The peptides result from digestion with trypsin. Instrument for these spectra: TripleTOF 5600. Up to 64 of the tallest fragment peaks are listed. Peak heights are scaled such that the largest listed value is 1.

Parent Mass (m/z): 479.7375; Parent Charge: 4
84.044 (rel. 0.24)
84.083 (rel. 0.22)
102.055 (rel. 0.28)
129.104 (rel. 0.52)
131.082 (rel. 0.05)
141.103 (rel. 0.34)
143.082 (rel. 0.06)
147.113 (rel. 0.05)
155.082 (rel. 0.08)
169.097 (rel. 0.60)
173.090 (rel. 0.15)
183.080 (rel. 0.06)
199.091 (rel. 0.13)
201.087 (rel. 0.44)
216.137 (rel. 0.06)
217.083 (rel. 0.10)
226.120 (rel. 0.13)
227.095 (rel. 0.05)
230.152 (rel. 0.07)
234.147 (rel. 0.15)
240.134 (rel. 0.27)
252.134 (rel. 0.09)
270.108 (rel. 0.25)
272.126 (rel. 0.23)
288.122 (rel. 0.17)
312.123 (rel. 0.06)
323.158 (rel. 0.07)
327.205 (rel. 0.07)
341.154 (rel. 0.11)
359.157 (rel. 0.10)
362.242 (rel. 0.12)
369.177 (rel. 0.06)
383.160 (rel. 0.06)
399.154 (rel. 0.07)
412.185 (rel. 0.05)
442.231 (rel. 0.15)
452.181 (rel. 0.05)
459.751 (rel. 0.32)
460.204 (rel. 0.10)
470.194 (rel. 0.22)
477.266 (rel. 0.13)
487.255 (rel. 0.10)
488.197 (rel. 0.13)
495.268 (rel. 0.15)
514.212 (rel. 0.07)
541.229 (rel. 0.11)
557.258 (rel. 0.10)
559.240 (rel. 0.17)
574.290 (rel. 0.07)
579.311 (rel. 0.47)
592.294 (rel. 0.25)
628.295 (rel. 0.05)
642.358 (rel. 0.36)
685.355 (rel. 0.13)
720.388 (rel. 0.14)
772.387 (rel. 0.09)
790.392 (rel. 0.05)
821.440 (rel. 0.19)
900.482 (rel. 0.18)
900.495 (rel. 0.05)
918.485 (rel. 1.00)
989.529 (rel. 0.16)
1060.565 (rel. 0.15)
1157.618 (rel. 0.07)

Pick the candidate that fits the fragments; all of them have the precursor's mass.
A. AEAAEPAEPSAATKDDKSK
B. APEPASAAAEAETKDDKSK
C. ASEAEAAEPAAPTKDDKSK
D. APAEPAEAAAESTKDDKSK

C, sequence ASEAEAAEPAAPTKDDKSK. b and y ions matched to peaks: 10 for A, 8 for B, 18 for C and 10 for D.

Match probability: 98%
Matched peaks:
* 918.49 = y(8)
* 169.10 = PA internal
* 129.10 = y(1)-H2O
* 579.31 = y(11)++
* 201.09 = EA internal
* 141.10 = PA-CO internal
* 459.75 = y(8)++
* 102.06 = imm. E
* 240.13 = PAA internal
* 270.11 = b(3)-H2O
* 592.29 = y(5)
* 84.04 = imm. E-H2O
* 272.13 = AEA internal
* 470.19 = b(5)-H2O
* 821.44 = y(7)
* 900.48 = y(8)-H2O
* 559.24 = b(6)
* 288.12 = b(3)
* 989.53 = y(9)
* 234.15 = y(2)
* 495.27 = y(9)++
* 442.23 = PTKD internal
* 1060.57 = y(10)
* 720.39 = y(6)
* 685.36 = PTKDDK internal
* 477.27 = y(4)
* 488.20 = b(5)
* 362.24 = y(3)
* 541.23 = b(6)-H2O
* 557.26 = PTKDD internal
* 217.08 = SE internal
* 460.20 = a(5)
* 487.26 = KDDK internal
* 359.16 = b(4)
* 1157.62 = y(11)
* 574.29 = y(5)-H2O
* 230.15 = TK internal
* 327.21 = PTK internal
* 216.14 = y(2)-H2O
* 369.18 = AAEP internal
* 143.08 = AA internal
* 131.08 = a(2)
* 147.11 = y(1)